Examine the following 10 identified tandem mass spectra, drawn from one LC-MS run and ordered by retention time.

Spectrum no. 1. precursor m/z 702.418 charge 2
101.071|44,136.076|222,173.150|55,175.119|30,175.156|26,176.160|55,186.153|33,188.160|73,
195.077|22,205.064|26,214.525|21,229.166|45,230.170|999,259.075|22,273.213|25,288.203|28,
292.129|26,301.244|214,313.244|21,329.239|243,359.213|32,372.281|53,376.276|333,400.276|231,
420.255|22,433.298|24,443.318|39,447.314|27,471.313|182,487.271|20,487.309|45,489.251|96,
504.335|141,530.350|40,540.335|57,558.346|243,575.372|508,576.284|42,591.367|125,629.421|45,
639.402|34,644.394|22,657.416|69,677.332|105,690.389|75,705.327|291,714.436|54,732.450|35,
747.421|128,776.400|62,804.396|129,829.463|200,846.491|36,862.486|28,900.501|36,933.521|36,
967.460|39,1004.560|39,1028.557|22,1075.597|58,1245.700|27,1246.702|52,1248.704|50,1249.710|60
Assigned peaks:
mz,ion
376.276,y1
504.335,y2
575.372,y3
747.421,y5
846.491,y6
933.521,y7
1004.560,y8
1075.597,y9
329.239,b1
400.276,b2
471.313,b3
558.346,b4
657.416,b5
714.436,b6
829.463,b7
900.501,b8
1028.557,b9
487.309,y2-NH3
540.335,b4-H2O
639.402,b5-H2O
301.244,a1
372.281,a2
443.318,a3
530.350,a4
629.421,a5
101.071,imm(Q)
230.170,tag ion
Match: [+229.1629]-VAASVGN[+0.9840]AQK[+229.1629] [high]
Modified residues: a TMT 6/10/11-plex tag on the N-terminus, deamidation on N7 and a TMT 6/10/11-plex tag on K10 | Cleavages seen: 9 of 9 | From protein: PDZ and LIM domain protein 1 (Pdlim1, O70400) | Residues: 245-254 | Taxon: Mus musculus | Neutral mass: 1402.821 Da

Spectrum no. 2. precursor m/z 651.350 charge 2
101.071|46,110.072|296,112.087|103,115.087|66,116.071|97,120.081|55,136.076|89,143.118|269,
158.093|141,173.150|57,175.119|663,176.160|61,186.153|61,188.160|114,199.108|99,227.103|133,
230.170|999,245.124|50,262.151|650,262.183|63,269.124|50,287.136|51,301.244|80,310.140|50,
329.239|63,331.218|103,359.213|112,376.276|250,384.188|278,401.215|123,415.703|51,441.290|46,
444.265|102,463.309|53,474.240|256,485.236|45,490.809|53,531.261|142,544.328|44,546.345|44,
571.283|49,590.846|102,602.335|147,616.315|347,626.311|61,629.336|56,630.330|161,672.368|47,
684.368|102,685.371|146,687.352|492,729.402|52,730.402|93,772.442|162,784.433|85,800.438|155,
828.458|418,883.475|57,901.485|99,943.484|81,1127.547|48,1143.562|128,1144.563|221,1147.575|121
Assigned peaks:
mz,ion
175.119,y1
401.215,y3
672.368,y6
828.458,y8
943.484,y9
359.213,b1
474.240,b2
531.261,b3
630.330,b4
687.352,b5
800.438,b6
901.485,b7
158.093,y1-NH3
287.136,y2-NH3
384.188,y3-NH3
485.236,y4-NH3
883.475,b7-H2O
331.218,a1
602.335,a4
772.442,a6
112.087,imm(R-NH3)
230.170,tag ion
Match: [+229.1629]-EN[+0.9840]GVGITPER [high]
Modified residues: a TMT 6/10/11-plex tag on the N-terminus and deamidation on N2 | Cleavages seen: 8 of 9 | From protein: Microtubule-associated protein (Map4, A0A0G2JFH2) | Residues: 854-863 | Taxon: Mus musculus | Neutral mass: 1300.685 Da

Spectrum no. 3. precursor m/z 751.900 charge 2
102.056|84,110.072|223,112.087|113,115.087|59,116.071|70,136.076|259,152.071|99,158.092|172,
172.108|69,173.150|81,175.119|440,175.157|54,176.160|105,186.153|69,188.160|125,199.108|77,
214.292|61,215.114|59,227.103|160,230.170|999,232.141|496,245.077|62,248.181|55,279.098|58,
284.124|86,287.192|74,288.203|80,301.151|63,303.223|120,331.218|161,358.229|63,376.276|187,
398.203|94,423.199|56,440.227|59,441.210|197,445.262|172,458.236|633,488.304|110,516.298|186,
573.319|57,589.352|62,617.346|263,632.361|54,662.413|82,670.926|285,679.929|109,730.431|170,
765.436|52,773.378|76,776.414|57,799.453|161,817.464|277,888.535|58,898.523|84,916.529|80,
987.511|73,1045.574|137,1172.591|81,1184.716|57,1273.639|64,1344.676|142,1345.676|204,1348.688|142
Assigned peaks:
mz,ion
175.119,y1
232.141,y2
458.236,y4
773.378,y7
987.511,y9
1172.591,y11
331.218,b1
445.262,b2
516.298,b3
617.346,b4
730.431,b5
817.464,b6
916.529,b7
1045.574,b8
158.092,y1-NH3
215.114,y2-NH3
440.227,y4-H2O
441.210,y4-NH3
799.453,b6-H2O
898.523,b7-H2O
303.223,a1
488.304,a3
589.352,a4
888.535,a7
199.108,internal EP-CO
227.103,internal EP
284.124,internal PEG
102.056,imm(E)
112.087,imm(R-NH3)
230.170,tag ion
Match: [+229.1629]-TNATLSVEPEGR [fairly high]
Modified residues: a TMT 6/10/11-plex tag on the N-terminus | Cleavages seen: 10 of 11 | From protein: Acyl-coenzyme A thioesterase 2, mitochondrial (Acot2, Q9QYR9) | Residues: 42-53 | Taxon: Mus musculus | Neutral mass: 1501.785 Da

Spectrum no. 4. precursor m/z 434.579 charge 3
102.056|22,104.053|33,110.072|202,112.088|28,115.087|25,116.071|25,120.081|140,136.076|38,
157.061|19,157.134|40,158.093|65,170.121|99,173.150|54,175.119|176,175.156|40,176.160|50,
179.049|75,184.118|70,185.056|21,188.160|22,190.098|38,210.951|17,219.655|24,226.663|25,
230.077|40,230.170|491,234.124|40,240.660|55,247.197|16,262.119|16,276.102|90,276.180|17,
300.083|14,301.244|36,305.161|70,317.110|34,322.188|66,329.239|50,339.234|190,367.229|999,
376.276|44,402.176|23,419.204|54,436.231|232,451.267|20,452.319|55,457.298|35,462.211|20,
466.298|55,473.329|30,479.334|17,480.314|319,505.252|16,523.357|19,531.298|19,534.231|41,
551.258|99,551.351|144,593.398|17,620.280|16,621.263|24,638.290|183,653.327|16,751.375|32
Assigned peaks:
mz,ion
175.119,y1
322.188,y2
436.231,y3
551.258,y4
638.290,y5
751.375,y6
367.229,b1
184.118,b1++
480.314,b2
240.660,b2++
551.351,b3
276.180,b3++
158.093,y1-NH3
305.161,y2-NH3
419.204,y3-NH3
534.231,y4-NH3
620.280,y5-H2O
621.263,y5-NH3
339.234,a1
452.319,a2
523.357,a3
230.077,internal N[+0.9840]N
234.124,internal NF-CO
262.119,internal NF
317.110,internal SN[+0.9840]N
110.072,imm(H)
112.088,imm(R-NH3)
120.081,imm(F)
230.170,tag ion
Match: [+229.1629]-HLALSN[+0.9840]NFR [high]
Modified residues: a TMT 6/10/11-plex tag on the N-terminus and deamidation on N6 | Cleavages seen: 8 of 8 | From protein: Titin (Ttn, A2ASS6) | Residues: 2664-2672 | Taxon: Mus musculus | Neutral mass: 1300.715 Da

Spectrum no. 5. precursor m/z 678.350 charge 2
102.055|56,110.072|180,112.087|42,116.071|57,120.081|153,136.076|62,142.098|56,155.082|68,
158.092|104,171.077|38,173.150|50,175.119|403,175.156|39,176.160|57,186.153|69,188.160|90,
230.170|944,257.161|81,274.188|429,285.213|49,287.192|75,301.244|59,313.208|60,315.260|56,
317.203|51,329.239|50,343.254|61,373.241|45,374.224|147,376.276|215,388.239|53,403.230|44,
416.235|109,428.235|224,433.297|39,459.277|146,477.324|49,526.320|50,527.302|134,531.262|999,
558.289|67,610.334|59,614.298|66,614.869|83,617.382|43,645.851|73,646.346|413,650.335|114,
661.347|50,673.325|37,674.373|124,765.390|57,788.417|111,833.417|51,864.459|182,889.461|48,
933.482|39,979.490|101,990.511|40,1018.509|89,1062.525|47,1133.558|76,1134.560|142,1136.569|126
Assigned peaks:
mz,ion
175.119,y1
274.188,y2
403.230,y3
765.390,y6
864.459,y7
979.490,y8
158.092,y1-NH3
257.161,y2-NH3
428.235,b2-CH4SO
527.302,b3-CH4SO
674.373,b4-CH4SO
788.417,b5-CH4SO
889.461,b6-CH4SO
1018.509,b7-CH4SO
646.346,precursor-CH4SO++
102.055,imm(E)
112.087,imm(R-NH3)
120.081,imm(F)
230.170,tag ion
Match: [+229.1629]-M[+15.9949]N[+0.9840]VFNTEVR [high]
Modified residues: a TMT 6/10/11-plex tag on the N-terminus, oxidation on M1 and deamidation on N2 | Cleavages seen: 6 of 8 | From protein: Sarcoplasmic/endoplasmic reticulum calcium ATPase 1 (Atp2a1, Q8R429) | Residues: 452-460 | Taxon: Mus musculus | Neutral mass: 1354.685 Da

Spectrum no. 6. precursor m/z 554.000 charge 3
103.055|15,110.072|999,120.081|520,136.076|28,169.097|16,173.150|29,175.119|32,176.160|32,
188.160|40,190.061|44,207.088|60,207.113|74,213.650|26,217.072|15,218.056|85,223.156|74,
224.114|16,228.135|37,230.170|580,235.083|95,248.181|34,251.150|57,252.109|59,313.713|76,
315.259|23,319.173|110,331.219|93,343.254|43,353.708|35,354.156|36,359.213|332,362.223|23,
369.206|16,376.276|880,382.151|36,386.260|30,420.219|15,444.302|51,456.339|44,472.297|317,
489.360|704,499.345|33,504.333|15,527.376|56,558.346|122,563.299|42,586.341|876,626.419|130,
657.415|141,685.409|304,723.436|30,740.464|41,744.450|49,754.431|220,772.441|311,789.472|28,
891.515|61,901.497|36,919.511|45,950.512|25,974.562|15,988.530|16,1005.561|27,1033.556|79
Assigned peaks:
mz,ion
376.276,y1
489.360,y2
626.419,y3
313.713,y3++
740.464,y4
974.562,y6
359.213,b1
472.297,b2
586.341,b3
685.409,b4
772.441,b5
919.511,b6
1033.556,b7
723.436,y4-NH3
362.223,y4-NH3++
754.431,b5-H2O
901.497,b6-H2O
331.219,a1
444.302,a2
558.346,a3
657.415,a4
744.450,a5
891.515,a6
1005.561,a7
223.156,internal HL-CO
224.114,internal NH-CO
228.135,internal LN
251.150,internal HL
252.109,internal NH
110.072,imm(H)
120.081,imm(F)
230.170,tag ion
Match: [+229.1629]-ELNVSFNHLK[+229.1629] isolated at M+1 [fairly high]
Modified residues: a TMT 6/10/11-plex tag on the N-terminus and a TMT 6/10/11-plex tag on K10 | Cleavages seen: 9 of 9 | From protein: Leucine-rich repeat-containing protein 2 (Lrrc2, Q8VDB8) | Residues: 171-180 | Taxon: Mus musculus | Neutral mass: 1658.978 Da (M+1 peak)

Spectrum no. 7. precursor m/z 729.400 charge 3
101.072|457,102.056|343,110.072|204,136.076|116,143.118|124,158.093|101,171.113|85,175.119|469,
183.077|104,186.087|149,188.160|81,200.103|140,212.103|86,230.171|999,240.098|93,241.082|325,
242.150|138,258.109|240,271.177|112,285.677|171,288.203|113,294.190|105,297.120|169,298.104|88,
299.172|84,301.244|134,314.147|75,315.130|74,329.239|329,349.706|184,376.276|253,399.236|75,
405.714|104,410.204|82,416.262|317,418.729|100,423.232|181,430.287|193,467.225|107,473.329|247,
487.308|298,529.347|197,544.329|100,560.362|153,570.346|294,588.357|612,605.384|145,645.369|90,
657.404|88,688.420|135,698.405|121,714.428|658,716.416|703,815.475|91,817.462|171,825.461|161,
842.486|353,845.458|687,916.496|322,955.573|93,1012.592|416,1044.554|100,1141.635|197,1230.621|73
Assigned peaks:
mz,ion
175.119,y1
288.203,y2
416.262,y4
529.347,y5
657.404,y6
714.428,y7
842.486,y8
955.573,y9
1012.592,y10
1141.635,y11
329.239,b1
430.287,b2
487.308,b3
588.357,b4
716.416,b5
845.458,b6
916.496,b7
1044.554,b8
1230.621,b10
158.093,y1-NH3
271.177,y2-NH3
399.236,y4-NH3
825.461,y8-NH3
570.346,b4-H2O
698.405,b5-H2O
301.244,a1
560.362,a4
688.420,a5
817.462,a6
143.118,internal GL-CO
171.113,internal GL
186.087,internal QG
200.103,internal AQ
240.098,internal QE-H2O
242.150,internal LQ
258.109,internal QE
297.120,internal QEG-H2O
299.172,internal GLQ
314.147,internal QGQ
315.130,internal QEG
101.072,imm(Q)
102.056,imm(E)
230.171,tag ion
Match: [+229.1629]-VTGTQEAQEGLQGQLGALR isolated at M+1 [high]
Modified residues: a TMT 6/10/11-plex tag on the N-terminus | Cleavages seen: 17 of 18 | Neutral mass: 2185.178 Da (M+1 peak)

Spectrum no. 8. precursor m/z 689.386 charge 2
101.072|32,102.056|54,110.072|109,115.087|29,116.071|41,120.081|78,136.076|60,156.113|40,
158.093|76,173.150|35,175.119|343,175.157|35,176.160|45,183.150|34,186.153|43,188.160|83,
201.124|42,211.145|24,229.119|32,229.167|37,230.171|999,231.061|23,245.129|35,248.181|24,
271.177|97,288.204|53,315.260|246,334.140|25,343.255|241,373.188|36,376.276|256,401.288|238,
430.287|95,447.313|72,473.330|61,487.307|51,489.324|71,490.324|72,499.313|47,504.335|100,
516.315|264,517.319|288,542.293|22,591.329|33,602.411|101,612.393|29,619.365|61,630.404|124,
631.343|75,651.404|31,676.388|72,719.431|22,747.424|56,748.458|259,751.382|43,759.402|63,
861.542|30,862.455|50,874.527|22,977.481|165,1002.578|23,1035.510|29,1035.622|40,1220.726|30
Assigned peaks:
mz,ion
175.119,y1
288.204,y2
401.288,y3
516.315,y4
631.343,y5
759.402,y7
1035.510,y9
343.255,b1
490.324,b2
619.365,b3
676.388,b4
747.424,b5
862.455,b6
977.481,b7
158.093,y1-NH3
271.177,y2-NH3
315.260,a1
719.431,a5
334.140,internal FEG
102.056,imm(E)
120.081,imm(F)
230.171,tag ion
Match: [+229.1629]-IFEGAN[+0.9840]DILR [high]
Modified residues: a TMT 6/10/11-plex tag on the N-terminus and deamidation on N6 | Cleavages seen: 9 of 9 | From protein: Very long-chain specific acyl-CoA dehydrogenase, mitochondrial (Acadvl, P50544) | Residues: 461-470 | Taxon: Mus musculus | Neutral mass: 1376.757 Da

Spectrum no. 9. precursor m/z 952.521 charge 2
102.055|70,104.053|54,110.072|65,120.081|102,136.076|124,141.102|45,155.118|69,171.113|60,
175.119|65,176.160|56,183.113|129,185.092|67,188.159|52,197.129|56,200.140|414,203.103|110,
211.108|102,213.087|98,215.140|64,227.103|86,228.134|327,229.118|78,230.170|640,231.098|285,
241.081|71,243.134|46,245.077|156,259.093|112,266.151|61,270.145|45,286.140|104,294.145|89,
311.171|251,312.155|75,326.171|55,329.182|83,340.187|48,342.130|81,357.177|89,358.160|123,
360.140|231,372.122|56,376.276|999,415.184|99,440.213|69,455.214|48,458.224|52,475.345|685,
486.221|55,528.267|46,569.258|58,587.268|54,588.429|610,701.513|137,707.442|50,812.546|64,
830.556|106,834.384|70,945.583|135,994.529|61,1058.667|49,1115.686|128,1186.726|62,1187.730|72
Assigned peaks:
mz,ion
376.276,y1
475.345,y2
588.429,y3
701.513,y4
830.556,y5
945.583,y6
1058.667,y7
1115.686,y8
1186.726,y9
228.134,b2
329.182,b3
458.224,b4
587.268,b5
812.546,y5-H2O
211.108,b2-NH3
311.171,b3-H2O
312.155,b3-NH3
440.213,b4-H2O
569.258,b5-H2O
200.140,a2
171.113,internal GL
197.129,internal LT-H2O
203.103,internal TE-CO
213.087,internal TE-H2O
215.140,internal LT
229.118,internal LD
231.098,internal TE
241.081,internal EE-H2O
243.134,internal EI
245.077,internal DE
259.093,internal EE
286.140,internal GLD
342.130,internal TEE-H2O
357.177,internal AGLD
358.160,internal LDE
360.140,internal TEE
415.184,internal GLDE
102.055,imm(E)
104.053,imm(M)
230.170,tag ion
1187.730,y9 iso1
Match: NLTEEMAGLDEIIVK[+229.1629] [high]
Modified residues: a TMT 6/10/11-plex tag on K15 | Cleavages seen: 13 of 14 | From protein: Myosin-7 (Myh7, Q91Z83) | Residues: 977-991 | Taxon: Mus musculus | Neutral mass: 1903.027 Da

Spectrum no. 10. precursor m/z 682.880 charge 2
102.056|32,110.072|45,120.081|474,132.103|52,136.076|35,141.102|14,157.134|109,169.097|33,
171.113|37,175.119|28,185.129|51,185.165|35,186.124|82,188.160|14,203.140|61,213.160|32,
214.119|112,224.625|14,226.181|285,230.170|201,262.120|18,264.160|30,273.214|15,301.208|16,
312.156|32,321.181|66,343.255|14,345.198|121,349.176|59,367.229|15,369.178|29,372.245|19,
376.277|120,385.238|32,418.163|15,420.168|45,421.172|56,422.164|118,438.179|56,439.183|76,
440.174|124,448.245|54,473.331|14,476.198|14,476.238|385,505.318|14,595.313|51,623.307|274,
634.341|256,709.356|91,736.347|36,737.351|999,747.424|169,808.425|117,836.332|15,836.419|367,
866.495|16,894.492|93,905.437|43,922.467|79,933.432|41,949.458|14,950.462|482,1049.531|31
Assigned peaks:
mz,ion
132.103,y1
203.140,y2
345.198,b1
476.238,b2
623.307,b3
737.351,b4
836.419,b5
950.462,b6
1049.531,b7
185.129,y2-H2O
933.432,b6-NH3
448.245,a2
595.313,a3
709.356,a4
808.425,a5
922.467,a6
185.165,internal VL-CO
186.124,internal NV-CO
213.160,internal VL
214.119,internal NV
262.120,internal FN
120.081,imm(F)
230.170,tag ion
Match: [+229.1629]-DMFNVNVLAL [high]
Modified residues: a TMT 6/10/11-plex tag on the N-terminus | Cleavages seen: 9 of 9 | From protein: Dehydrogenase/reductase SDR family member 11 (Dhrs11, Q3U0B3) | Residues: 116-125 | Taxon: Mus musculus | Neutral mass: 1363.745 Da

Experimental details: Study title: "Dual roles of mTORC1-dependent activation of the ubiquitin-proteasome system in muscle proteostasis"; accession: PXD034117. Species sampled: Mus musculus. Digestion was done with trypsin. These spectra were measured on Q Exactive HF.